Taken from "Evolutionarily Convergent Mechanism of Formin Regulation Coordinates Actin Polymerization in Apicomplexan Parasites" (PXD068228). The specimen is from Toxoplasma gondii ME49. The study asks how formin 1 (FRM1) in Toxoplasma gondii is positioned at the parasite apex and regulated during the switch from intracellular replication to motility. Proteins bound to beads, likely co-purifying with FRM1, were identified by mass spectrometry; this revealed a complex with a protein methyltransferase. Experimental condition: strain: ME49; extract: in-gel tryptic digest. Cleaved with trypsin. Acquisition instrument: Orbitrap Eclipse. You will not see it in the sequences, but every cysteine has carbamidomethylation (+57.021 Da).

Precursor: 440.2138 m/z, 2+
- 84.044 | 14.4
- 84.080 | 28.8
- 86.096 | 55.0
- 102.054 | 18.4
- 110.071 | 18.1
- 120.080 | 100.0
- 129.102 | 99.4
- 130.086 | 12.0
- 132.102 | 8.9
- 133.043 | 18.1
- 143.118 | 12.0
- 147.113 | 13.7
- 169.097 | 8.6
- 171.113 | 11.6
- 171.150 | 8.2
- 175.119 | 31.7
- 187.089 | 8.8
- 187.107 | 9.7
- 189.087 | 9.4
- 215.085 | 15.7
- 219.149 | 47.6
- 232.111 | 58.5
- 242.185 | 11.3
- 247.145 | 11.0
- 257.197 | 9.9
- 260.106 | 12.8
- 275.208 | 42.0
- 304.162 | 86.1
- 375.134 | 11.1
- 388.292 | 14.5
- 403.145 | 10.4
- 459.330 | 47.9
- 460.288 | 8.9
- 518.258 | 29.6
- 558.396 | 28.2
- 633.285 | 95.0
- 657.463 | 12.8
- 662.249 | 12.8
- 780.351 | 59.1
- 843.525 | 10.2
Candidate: VFDVDER, probability 99%
Molecular formula: C38H58N10O14
Mass error: -0.4 ppm
Matched intensity: 44%
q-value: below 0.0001
Neutral mass: 878.413 Da
Residues whose order the peaks leave open: V4-D5
Marked peaks: y1 at 175.119, y2 at 304.162, y4 at 518.258, y5 at 633.285, y6 at 780.351, b2 at 247.145, a2 at 219.149, imm. E-H2O at 84.044, imm. E at 102.054, imm. F at 120.080
Probably mixed in: CVDTGEVVAIKK (3+), giving y1 at 147.113, b2 at 260.106, y2 at 275.208, b3 at 375.134, y3 at 388.292, y4 at 459.330, y5 at 558.396, y6 at 657.463, b6 at 662.249, y8 at 843.525